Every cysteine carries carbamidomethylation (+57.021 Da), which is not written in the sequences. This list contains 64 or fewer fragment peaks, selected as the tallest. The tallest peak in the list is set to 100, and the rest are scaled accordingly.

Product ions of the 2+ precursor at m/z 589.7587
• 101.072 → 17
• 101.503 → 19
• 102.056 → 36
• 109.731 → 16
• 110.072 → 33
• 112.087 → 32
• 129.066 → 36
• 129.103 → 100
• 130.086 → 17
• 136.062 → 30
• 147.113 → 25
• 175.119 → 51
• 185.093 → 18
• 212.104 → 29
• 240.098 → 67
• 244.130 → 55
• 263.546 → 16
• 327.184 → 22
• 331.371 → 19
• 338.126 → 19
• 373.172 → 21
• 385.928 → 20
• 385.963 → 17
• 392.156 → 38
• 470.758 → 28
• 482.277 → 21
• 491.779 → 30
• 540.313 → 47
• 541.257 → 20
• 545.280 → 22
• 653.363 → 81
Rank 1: no peptide assigned

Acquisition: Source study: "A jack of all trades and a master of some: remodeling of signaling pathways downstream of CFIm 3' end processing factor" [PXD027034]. Sample organism: Homo sapiens. Recorded for this sample: material: cultured cells (cell line). Tandem mass spectra were obtained on Q Exactive HF.